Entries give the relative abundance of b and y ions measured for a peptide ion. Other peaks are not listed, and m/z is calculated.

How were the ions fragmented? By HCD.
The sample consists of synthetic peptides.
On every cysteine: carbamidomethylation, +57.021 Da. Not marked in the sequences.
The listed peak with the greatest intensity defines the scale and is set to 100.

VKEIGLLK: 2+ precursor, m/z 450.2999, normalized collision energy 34
[147.113:100] y(1) / [260.197:93] y(2) / [357.213:24] b(3) / [373.281:27] y(3) / [527.319:44] b(5) / [543.386:55] y(5)
[640.403:57] b(6) / [753.487:20] b(7)

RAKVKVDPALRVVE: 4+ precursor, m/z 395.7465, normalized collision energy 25
[148.060:39] y(1) / [247.129:5] y(2) / [266.505:16] b(7)+++ / [292.206:7] b(5)++ / [298.855:19] b(8)+++ / [308.195:1] y(5)++
[322.535:5] b(9)+++ / [341.740:8] b(6)++ / [356.240:2] b(3) / [392.240:3] y(7)++ / [399.253:89] b(7)++ / [412.263:91] b(11)+++
[445.286:71] b(12)+++ / [447.780:42] b(8)++ / [455.309:2] b(4) / [478.309:100] b(13)+++ / [483.298:37] b(9)++ / [502.298:21] y(4)
[539.840:1] b(10)++ / [583.404:2] b(5) / [615.382:53] y(5) / [617.891:2] b(11)++ / [667.425:6] b(12)++ / [682.472:1] b(6)
[686.420:4] y(6) / [783.472:3] y(7) / [797.499:3] b(7)

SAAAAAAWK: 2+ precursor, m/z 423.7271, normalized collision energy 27
[147.113:5] y(1) / [159.076:62] b(2) / [230.114:26] b(3) / [301.151:5] b(4) / [309.174:3] y(6)++ / [333.192:17] y(2)
[344.692:4] y(7)++ / [372.188:2] b(5) / [380.211:2] y(8)++ / [404.229:10] y(3) / [475.266:17] y(4) / [546.303:45] y(5)
[617.341:55] y(6) / [688.378:100] y(7) / [759.415:5] y(8)

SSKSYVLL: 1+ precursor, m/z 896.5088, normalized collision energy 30
[245.186:11] y(2) / [303.166:23] b(3) / [390.198:41] b(4) / [553.262:52] b(5) / [652.330:100] b(6) / [722.445:13] y(6)
[765.414:57] b(7)

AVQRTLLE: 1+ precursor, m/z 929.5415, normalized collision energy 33
[171.113:17] b(2) / [261.145:10] y(2) / [299.171:46] b(3) / [455.272:67] b(4) / [556.320:24] b(5) / [631.377:15] y(5)
[669.404:32] b(6) / [759.436:13] y(6) / [782.488:100] b(7)

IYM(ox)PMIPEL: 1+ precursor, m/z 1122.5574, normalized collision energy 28
[277.155:13] b(2) / [358.197:70] y(3) / [424.190:93] b(3) / [471.281:15] y(4) / [521.243:9] b(4) / [652.283:100] b(5)
[699.375:37] y(6) / [765.367:91] b(6) / [846.410:4] y(7) / [862.420:1] b(7) / [991.463:2] b(8)

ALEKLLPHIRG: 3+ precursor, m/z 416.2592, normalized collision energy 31
[185.128:17] b(2) / [232.140:4] y(2) / [241.645:7] y(4)++ / [290.172:32] y(5)++ / [314.171:2] b(3) / [345.224:21] y(3)
[346.714:5] y(6)++ / [403.256:2] y(7)++ / [442.266:3] b(4) / [467.303:22] y(8)++ / [482.283:24] y(4) / [531.825:18] y(9)++
[555.350:10] b(5) / [579.336:100] y(5) / [588.367:4] y(10)++ / [668.434:5] b(6) / [692.420:27] y(6) / [805.504:25] y(7)
[933.599:1] y(8)